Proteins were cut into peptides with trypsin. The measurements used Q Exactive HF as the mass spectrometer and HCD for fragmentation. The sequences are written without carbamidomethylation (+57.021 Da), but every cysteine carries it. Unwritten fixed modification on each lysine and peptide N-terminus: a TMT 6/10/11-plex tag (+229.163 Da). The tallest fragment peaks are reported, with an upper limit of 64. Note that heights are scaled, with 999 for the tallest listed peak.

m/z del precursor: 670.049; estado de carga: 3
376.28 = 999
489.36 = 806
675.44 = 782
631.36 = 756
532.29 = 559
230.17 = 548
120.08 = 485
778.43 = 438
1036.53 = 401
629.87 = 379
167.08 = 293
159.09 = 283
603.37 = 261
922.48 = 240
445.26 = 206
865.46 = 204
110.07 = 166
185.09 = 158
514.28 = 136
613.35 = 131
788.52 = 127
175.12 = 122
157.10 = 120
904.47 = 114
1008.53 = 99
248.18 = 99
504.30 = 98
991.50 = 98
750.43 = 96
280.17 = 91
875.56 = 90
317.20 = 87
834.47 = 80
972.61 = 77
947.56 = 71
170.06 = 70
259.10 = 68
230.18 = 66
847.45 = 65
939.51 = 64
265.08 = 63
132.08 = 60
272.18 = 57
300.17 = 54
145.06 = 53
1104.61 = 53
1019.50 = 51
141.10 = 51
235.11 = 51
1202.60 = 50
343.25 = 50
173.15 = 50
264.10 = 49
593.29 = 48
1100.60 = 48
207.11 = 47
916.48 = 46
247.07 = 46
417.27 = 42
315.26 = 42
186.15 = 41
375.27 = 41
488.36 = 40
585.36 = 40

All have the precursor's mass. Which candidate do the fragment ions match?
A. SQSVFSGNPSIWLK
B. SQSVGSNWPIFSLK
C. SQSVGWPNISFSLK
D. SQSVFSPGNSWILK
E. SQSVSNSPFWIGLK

Answer: A
Matched fragment ions of the b and y series: 14 for A, 6 for B, 6 for C, 10 for D and 6 for E.

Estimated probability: 99%
Annotated peaks: 120.08 is imm. F | 145.06 is internal SG | 157.10 is internal PS-CO | 159.09 is imm. W | 167.08 is internal PS-H2O | 185.09 is internal PS | 207.11 is internal FS-CO | 230.17 is cleaved tag | 235.11 is internal FS | 259.10 is internal SGN | 272.18 is internal IW-CO | 300.17 is internal IW | 317.20 is b_1+ | 376.28 is y_1+ | 417.27 is a_2+ | 445.26 is b_2+ | 489.36 is y_2+ | 504.30 is a_3+ | 514.28 is b_3-H2O+ | 532.29 is b_3+ | 603.37 is a_4+ | 613.35 is b_4-H2O+ | 631.36 is b_4+ | 675.44 is y_3+ | 750.43 is a_5+ | 778.43 is b_5+ | 788.52 is y_4+ | 847.45 is b_6-H2O+ | 865.46 is b_6+ | 875.56 is y_5+ | 904.47 is b_7-H2O+ | 922.48 is b_7+ | 972.61 is y_6+ | 1008.53 is a_8+ | 1019.50 is b_8-NH3+ | 1036.53 is b_8+ | 1202.60 is b_10-H2O+